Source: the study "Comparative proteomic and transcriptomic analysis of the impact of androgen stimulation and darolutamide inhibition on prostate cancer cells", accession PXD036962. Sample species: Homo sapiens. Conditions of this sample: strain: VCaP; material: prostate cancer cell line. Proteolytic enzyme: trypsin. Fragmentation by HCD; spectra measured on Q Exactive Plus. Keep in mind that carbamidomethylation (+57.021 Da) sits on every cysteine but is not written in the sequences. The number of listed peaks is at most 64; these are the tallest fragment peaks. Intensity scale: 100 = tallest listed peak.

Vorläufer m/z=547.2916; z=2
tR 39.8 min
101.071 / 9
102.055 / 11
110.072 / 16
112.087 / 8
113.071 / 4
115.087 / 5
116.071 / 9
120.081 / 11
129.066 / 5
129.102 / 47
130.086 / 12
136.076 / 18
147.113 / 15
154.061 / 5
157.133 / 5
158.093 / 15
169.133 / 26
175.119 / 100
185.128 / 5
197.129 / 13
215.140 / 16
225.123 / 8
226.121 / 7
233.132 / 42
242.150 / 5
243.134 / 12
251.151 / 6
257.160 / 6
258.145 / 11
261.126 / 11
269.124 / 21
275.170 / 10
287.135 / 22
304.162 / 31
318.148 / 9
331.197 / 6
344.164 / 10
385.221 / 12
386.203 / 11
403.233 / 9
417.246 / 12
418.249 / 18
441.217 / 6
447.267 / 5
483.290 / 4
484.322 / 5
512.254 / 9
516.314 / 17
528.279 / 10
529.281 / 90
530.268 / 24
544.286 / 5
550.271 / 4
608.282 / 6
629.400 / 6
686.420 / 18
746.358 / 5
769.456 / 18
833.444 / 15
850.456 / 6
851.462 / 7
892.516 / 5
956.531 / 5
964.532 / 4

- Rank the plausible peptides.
  - M[Oxidation]IM[Oxidation]GIIQQK, probability 0.99

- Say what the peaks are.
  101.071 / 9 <Q immonium>
102.055 / 11 <?>
110.072 / 16 <?>
112.087 / 8 <?>
113.071 / 4 <?>
115.087 / 5 <?>
116.071 / 9 <?>
120.081 / 11 <?>
129.066 / 5 <?>
129.102 / 47 <y1-H2O>
130.086 / 12 <y1-NH3>
136.076 / 18 <?>
147.113 / 15 <y1>
154.061 / 5 <?>
157.133 / 5 <?>
158.093 / 15 <?>
169.133 / 26 <?>
175.119 / 100 <?>
185.128 / 5 <?>
197.129 / 13 <b2-CH4SO>
215.140 / 16 <?>
225.123 / 8 <?>
226.121 / 7 <?>
233.132 / 42 <a2>
242.150 / 5 <?>
243.134 / 12 <?>
251.151 / 6 <?>
257.160 / 6 <y2-H2O>
258.145 / 11 <y2-NH3>
261.126 / 11 <b2>
269.124 / 21 <?>
275.170 / 10 <y2>
287.135 / 22 <?>
304.162 / 31 <?>
318.148 / 9 <?>
331.197 / 6 <?>
344.164 / 10 <b3-CH4SO>
385.221 / 12 <y3-H2O>
386.203 / 11 <y3-NH3>
403.233 / 9 <y3>
417.246 / 12 <?>
418.249 / 18 <?>
441.217 / 6 <?>
447.267 / 5 <?>
483.290 / 4 <?>
484.322 / 5 <?>
512.254 / 9 <?>
516.314 / 17 <y4>
528.279 / 10 <?>
529.281 / 90 <?>
530.268 / 24 <?>
544.286 / 5 <?>
550.271 / 4 <?>
608.282 / 6 <?>
629.400 / 6 <y5>
686.420 / 18 <y6>
746.358 / 5 <?>
769.456 / 18 <y7-CH4SO>
833.444 / 15 <y7>
850.456 / 6 <?>
851.462 / 7 <?>
892.516 / 5 <?>
956.531 / 5 <?>
964.532 / 4 <?>

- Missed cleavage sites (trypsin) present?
  None present.

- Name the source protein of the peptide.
  Protein transport protein Sec24D (SEC24D, O94855), residues 972 to 980.